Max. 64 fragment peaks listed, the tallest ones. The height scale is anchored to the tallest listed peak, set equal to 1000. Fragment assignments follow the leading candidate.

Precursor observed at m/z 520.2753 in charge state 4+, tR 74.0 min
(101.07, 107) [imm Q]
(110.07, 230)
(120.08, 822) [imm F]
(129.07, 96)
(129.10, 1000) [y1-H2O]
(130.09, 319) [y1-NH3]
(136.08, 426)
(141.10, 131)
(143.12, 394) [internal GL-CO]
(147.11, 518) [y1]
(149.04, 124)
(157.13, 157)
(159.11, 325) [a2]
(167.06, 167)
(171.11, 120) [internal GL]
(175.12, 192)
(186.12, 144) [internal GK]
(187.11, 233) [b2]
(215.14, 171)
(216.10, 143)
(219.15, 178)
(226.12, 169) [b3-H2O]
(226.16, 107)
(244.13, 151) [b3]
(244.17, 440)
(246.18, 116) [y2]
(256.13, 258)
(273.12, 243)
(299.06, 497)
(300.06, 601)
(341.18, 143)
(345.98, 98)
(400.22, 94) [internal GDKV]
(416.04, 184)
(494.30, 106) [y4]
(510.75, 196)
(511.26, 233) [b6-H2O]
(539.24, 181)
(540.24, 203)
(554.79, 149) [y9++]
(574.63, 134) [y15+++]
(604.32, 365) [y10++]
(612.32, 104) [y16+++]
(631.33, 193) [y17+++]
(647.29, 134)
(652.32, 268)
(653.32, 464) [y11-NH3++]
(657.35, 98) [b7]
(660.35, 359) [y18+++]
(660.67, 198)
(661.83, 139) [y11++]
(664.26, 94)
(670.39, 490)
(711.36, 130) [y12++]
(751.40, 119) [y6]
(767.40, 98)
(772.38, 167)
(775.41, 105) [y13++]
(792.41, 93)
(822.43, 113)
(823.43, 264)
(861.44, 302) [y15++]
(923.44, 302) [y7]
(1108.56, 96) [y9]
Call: VSGLGDKVDVGKD(+57.02)QEFTVK (80%); else VSGLGDKVDVGKDQE(+57.02)FTVK (5%)
Protein: Filamin-A (Flna, Q8BTM8) | Protein's organism: Mus musculus

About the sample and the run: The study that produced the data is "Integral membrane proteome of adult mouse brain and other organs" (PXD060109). The specimen is from Mus musculus. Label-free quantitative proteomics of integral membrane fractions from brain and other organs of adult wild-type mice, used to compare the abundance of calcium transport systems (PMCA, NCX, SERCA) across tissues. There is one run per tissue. Experimental condition: genotype: wild type; material: bladder; extract: integral membrane fraction (carbonate-extracted); time: adult. Protease for the digest: trypsin.